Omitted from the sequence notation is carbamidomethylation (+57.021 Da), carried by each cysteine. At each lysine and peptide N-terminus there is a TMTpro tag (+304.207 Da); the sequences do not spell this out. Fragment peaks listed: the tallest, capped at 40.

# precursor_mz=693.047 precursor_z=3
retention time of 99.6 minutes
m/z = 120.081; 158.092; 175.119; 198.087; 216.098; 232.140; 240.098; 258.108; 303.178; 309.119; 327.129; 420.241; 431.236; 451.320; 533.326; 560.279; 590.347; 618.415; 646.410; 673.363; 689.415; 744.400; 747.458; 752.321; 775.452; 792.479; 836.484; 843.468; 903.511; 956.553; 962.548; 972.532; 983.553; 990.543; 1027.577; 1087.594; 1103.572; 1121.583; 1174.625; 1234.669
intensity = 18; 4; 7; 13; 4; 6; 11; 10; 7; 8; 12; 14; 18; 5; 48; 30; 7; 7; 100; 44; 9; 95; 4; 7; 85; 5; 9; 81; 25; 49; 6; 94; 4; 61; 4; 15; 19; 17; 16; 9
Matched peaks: 175.119 y1 +R; 232.140 y2 +G; 303.178 y3 +A; 431.236 y4 +Q; 560.279 y5 +E; 673.363 y6 +L; 744.400 y7 +A; 843.468 y8 +V; 956.553 y9 +L; 1087.594 y10 +M; 1174.625 y11 +S; 420.241 b1 +D; 533.326 b2 +L; 646.410 b3 +I; 775.452 b4 +E; 903.511 b5 +Q; 990.543 b6 +S; 1121.583 b7 +M; 1234.669 b8 +L; 158.092 y1-NH3; 972.532 b6-H2O; 1103.572 b7-H2O; 618.415 a3; 747.458 a4; 962.548 a6; 198.087 QS-H2O internal; 216.098 QS internal; 240.098 EQ-H2O internal; 258.108 EQ internal
Assignment: DLIEQSMLVALEQAGR
Assignment confidence: 99%
Modified residues: only the fixed ones
Calculated mass: 2076.1210 Da
Protein match: ubiquitinyl hydrolase 1 (Otud7b, A0A0G2K5N0)
Protein's organism: Rattus norvegicus

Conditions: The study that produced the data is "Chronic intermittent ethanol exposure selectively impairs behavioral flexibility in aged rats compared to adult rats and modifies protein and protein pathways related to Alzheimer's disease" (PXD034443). This one is from Rattus norvegicus. Sample details: material: hippocampus; time: aged (70 weeks old at start); tmt mix: ethanol gavage and water gavage rats; fraction: 3. enzyme=trypsin. The measurements were made on Q Exactive HF.